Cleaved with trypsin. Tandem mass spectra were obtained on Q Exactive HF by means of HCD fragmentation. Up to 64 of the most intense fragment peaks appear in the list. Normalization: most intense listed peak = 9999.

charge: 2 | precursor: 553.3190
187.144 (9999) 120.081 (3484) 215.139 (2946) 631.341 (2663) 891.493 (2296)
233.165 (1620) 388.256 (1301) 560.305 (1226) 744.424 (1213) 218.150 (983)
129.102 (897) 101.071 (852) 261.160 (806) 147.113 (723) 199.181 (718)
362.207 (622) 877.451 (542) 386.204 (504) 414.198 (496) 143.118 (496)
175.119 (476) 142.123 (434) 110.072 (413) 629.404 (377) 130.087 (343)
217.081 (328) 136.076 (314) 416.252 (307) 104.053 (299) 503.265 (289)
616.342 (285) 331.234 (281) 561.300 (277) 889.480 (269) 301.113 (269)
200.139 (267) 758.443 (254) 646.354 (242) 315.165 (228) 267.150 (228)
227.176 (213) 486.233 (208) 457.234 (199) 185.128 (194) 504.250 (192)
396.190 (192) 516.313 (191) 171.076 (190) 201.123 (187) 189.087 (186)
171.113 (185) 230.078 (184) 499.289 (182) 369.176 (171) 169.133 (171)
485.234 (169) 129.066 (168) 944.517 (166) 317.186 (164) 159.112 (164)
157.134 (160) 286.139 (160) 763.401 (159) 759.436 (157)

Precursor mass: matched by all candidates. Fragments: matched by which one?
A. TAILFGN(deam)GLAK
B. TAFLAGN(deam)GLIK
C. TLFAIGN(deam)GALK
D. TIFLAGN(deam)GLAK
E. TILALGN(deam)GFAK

The peptide is TIFLAGN(deam)GLAK (D).

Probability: 0.98
Ions assigned:
int AG-CO	101.07
immonium F	120.08
int AG	129.07
y1-H2O	129.10
y1-NH3	130.09
int GL-CO	143.12
y1	147.11
int LA-CO	157.13
int GL	171.11
int LA	185.13
a2	187.14
y2-H2O	200.14
y2-NH3	201.12
b2	215.14
y2	218.15
int GN(deam)G	230.08
int IF-CO	233.17
int IF	261.16
int N(deam)GL	286.14
int AGN(deam)G	301.11
y3	331.23
b3	362.21
y4	388.26
y6	560.31
y7	631.34
y8	744.42
y9	891.49